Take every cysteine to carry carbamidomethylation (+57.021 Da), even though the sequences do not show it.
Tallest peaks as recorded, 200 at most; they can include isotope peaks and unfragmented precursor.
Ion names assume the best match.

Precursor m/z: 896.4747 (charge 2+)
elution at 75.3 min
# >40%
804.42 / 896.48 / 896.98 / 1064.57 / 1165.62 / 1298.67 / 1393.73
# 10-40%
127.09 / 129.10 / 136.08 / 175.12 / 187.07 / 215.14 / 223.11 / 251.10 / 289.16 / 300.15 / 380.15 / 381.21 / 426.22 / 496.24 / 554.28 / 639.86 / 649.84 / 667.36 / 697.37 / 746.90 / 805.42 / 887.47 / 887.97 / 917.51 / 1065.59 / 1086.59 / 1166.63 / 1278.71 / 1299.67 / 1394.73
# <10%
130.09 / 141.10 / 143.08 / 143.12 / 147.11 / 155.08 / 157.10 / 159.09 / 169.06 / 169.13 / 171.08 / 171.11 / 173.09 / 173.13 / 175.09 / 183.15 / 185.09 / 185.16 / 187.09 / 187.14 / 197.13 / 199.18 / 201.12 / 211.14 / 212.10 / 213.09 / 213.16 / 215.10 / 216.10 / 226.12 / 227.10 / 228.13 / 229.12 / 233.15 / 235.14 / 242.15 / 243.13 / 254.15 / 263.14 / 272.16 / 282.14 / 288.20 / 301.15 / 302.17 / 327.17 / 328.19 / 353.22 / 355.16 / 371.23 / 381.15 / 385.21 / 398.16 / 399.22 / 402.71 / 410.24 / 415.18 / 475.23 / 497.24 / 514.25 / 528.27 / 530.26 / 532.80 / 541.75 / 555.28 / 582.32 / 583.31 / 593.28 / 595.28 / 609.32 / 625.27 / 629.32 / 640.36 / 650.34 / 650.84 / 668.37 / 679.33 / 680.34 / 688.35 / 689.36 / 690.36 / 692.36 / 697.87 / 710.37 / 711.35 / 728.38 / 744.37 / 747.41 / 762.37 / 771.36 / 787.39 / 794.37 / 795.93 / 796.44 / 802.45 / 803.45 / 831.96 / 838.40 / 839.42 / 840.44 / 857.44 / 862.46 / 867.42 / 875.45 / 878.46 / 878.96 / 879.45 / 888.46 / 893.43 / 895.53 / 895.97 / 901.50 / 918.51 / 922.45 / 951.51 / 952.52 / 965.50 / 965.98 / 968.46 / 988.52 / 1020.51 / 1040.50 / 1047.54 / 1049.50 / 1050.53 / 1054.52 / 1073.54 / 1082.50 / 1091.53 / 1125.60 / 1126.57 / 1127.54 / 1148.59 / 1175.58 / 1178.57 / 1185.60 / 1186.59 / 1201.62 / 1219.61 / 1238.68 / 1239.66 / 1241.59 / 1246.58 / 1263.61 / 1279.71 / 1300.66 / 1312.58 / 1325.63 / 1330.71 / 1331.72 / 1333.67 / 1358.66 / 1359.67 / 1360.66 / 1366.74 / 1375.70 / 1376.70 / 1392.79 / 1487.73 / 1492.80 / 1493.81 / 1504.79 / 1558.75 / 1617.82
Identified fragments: 143.12 is internal GL-CO, 169.06 is b2-H2O, 171.11 is internal GL, 175.12 is y1, 185.16 is internal LV-CO, 187.07 is b2, 187.14 is internal LT-CO, 197.13 is internal LT-H2O, 201.12 is internal N[Deamidated]L-CO, 213.16 is internal LV, 215.10 is internal VN[Deamidated], 215.14 is internal LT, 229.12 is internal N[Deamidated]L, 242.15 is internal LQ, 272.16 is a3, 282.14 is b3-H2O, 289.16 is y2, 300.15 is b3, 328.19 is internal LVN[Deamidated], 371.23 is a4, 381.21 is b4-H2O, 385.21 is internal GLVN[Deamidated], 399.22 is b4, 426.22 is y3, 496.24 is b5-H2O, 497.24 is b5-H2O isotope, 514.25 is b5, 532.80 is y8++, 554.28 is y4, 555.28 is y4 isotope, 583.31 is y9++, 609.32 is b6-H2O, 639.86 is y10++, 640.36 is y10++ isotope, 667.36 is y5, 668.37 is y5 isotope, 697.37 is y11++, 697.87 is y11++ isotope, 710.37 is b7-H2O, 711.35 is b7-NH3, 728.38 is b7, 746.90 is y12++, 747.41 is y12++ isotope, 787.39 is y6-NH3, 804.42 is y6, 805.42 is y6 isotope, 831.96 is y14++, 857.44 is b8-H2O, 875.45 is b8, 887.47 is precursor-H2O++, 887.97 is precursor-H2O++ isotope, 896.48 is precursor++, 896.98 is precursor++ isotope, 917.51 is y7, 918.51 is y7 isotope, 1064.57 is y8, 1125.60 is b10, 1148.59 is y9-NH3, 1165.62 is y9, 1166.63 is y9 isotope, 1238.68 is b11, 1278.71 is y10, 1279.71 is y10 isotope, 1366.74 is b12, 1376.70 is y11-NH3, 1393.73 is y11, 1394.73 is y11 isotope, 1492.80 is y12, 1493.81 is y12 isotope, 1617.82 is b14
Sequence: EGLVN[Deamidated]LTFIHLQHNR, probability 99%
Modifications: deamidation on N5
Error: -4.4 ppm
Intensity explained: 61%
Bond coverage: 14 of 14
Protein: Lumican (LUM, P51884)
Protein's organism: Homo sapiens

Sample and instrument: Material from Homo sapiens was analysed. Experimental condition: material: lung tissue; clinical group: lung adenocarcinoma tumor; method: nanoLC-MS/MS, Q Exactive Plus, data-dependent, label-free. Spectra were acquired by HCD fragmentation.